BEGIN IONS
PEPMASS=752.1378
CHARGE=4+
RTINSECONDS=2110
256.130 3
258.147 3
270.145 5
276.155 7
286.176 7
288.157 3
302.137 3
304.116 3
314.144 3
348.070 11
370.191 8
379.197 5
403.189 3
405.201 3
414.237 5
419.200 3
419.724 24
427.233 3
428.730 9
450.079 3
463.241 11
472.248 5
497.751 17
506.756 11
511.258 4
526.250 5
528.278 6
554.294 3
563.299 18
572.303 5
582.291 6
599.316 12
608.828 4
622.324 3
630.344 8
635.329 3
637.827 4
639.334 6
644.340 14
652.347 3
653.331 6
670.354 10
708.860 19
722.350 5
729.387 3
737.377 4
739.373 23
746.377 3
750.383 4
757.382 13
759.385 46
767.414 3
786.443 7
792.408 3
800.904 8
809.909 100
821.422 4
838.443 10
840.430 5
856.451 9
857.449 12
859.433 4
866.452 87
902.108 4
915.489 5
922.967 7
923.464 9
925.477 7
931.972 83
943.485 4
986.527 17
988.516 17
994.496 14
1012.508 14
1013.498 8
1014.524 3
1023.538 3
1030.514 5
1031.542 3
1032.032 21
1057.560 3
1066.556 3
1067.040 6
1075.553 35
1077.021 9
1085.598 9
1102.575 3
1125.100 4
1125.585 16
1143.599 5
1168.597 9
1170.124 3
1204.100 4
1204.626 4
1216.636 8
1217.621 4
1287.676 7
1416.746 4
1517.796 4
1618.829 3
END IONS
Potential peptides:
1) TALQNAASVSSLMLTTEAMVAERPKEEK | 99%
Modifications: none
Elemental formula: C126H217N35O45S2
Calculated mass: 3004.5209 Da
Precursor error: +0.4 ppm
Matched intensity: 75%
From protein: Chaperonin GroEL 2 (groEL2, Q1D2S1)
Neutral mass: 3004.522 Da
Order not fixed by the main ion series: T1-L3, P24-K25, E27-K28
Explained peaks: 258.147 y2-18 | 270.145 int SSL-18 | 276.155 y2 | 286.176 b3 | 288.157 int SSL | 302.137 int TEA | 314.144 int QNA | 405.201 y3 | 414.237 b4 | 427.233 int ALQN | 511.258 b5-17 | 528.278 b5 | 582.291 b6-17 | 599.316 b6 | 608.828 y10^2 | 630.344 y5 | 635.329 y11-18^2 | 644.340 y11^2 | 652.347 b7-18 | 653.331 b7-17 | 670.354 b7 | 708.860 y12^2 | 729.387 a8 | 739.373 b8-18 | 750.383 y20^3 | 757.382 b8 | 759.385 y13^2 | 786.443 y6 | 800.904 y14-18^2 | 809.909 y14^2 | 838.443 b9-18 | 856.451 b9 | 857.449 y15-18^2 | 866.452 y15^2 | 915.489 y7 | 922.967 y16-18^2 | 923.464 y16-17^2 | 925.477 b10-18 | 931.972 y16^2 | 943.485 b10 | 986.527 y8 | 988.516 y17^2 | 1012.508 b11-18 | 1013.498 b11-17 | 1030.514 b11 | 1032.032 y18^2 | 1066.556 y19-18^2 | 1067.040 y19-17^2 | 1075.553 y19^2 | 1085.598 y9 | 1125.585 b12-18 | 1143.599 b12 | 1168.597 y21^2 | 1204.100 y22^2 | 1216.636 y10 | 1287.676 y11 | 1618.829 y14

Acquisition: This sample is of Myxococcus xanthus origin. Recorded for this sample: material: cells; treatment: biotin 100 µM and cephalexin 35 µg/ml; time: 4 h; medium: 1% CTT liquid medium; extract: streptavidin enrichment of biotinylated proteins, on-bead tryptic digest. The peptides result from digestion with trypsin. These are HCD spectra acquired on Orbitrap Exploris 480.